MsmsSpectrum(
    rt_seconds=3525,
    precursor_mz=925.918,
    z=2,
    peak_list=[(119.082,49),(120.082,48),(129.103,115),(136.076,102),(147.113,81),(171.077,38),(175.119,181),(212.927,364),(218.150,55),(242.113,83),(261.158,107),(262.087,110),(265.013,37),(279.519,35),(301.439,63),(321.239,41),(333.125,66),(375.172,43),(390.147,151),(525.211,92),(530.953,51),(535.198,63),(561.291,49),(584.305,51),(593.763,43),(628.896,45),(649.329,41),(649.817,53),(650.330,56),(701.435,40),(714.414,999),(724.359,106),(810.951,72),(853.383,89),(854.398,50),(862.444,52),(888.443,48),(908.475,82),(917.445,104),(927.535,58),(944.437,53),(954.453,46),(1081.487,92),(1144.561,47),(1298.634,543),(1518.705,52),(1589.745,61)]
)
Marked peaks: 147.113 y1 +K; 218.150 y2 +A; 561.291 y5 +DID; 724.359 y6 +Y; 944.437 y8 +GY; 1144.561 y10 +SL; 1298.634 y12 +PG; 649.817 y12 2+; 1518.705 y14 +GY; 1589.745 y15 +A; 262.087 b2 +TC(cam); 333.125 b3 +A; 390.147 b4 +G; 129.103 y1-H2O; 535.198 b5-H2O; 242.113 internal PGS; 136.076 imm(Y)
Interpretation: TC(cam)AGYPGSLGYYDIDAK
Confidence: almost certain
PTMs: carbamidomethylation on C2 | Monoisotopic mass: 1849.8193 Da | Bonds covered: 10 of 16 | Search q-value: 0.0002 | Protein: Alpha-galactosidase (gla, F1Q5G5) | Organism: Danio rerio | Measured neutral mass: 1849.821 Da

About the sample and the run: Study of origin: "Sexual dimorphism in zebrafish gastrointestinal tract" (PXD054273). The sample material stems from Danio rerio. Sample details: material: gastrointestinal tract. Cleaved with trypsin. These are HCD spectra acquired on Q Exactive HF.